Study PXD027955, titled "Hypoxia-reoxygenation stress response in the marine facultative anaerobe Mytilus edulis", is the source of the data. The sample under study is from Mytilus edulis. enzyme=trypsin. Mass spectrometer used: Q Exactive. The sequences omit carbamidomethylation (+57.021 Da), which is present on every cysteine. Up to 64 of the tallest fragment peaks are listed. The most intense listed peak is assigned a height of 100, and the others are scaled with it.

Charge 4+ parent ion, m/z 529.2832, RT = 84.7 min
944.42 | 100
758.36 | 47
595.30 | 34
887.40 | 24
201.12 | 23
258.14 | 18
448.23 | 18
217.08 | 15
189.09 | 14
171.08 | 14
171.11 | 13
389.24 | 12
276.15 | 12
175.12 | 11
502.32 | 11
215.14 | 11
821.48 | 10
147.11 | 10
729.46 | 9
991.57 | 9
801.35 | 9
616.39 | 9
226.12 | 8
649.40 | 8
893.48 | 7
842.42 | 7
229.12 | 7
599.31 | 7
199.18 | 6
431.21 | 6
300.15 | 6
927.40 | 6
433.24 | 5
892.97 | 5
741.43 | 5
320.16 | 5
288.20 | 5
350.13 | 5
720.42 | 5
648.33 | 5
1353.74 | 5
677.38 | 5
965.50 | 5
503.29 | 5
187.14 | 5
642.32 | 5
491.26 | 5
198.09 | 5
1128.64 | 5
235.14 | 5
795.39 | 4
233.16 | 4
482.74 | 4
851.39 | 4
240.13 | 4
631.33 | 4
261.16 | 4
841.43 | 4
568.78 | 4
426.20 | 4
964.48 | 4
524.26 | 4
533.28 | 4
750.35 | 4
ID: TDITSDKPQHGITAFLIEK 99%
Elemental formula: C94H152N24O31
Calculated monoisotopic mass: 2113.1055 Da
Error: -0.9 ppm
Cleavages seen: 14 of 18
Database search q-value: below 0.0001
Precursor neutral mass: 2113.104 Da
Order not shown by the fragments: T1-D2, S5-D6, P8-Q9, G11-I12
Peak identities:
147.11,y(1)
189.09,a(2)
217.08,b(2)
258.14,y(2)-H2O
276.15,y(2)
320.16,int(TAF)
389.24,y(3)
431.21,b(4)
433.24,int(ITAF)
502.32,y(4)
533.28,int(PQHGI)
649.40,y(5)
677.38,y(12)(2+)
720.42,y(6)
741.43,y(13)(2+)
821.48,y(7)
892.97,y(16)(2+)
893.48,y(16)(2+) iso1
991.57,y(9)
1128.64,y(10)
1353.74,y(12)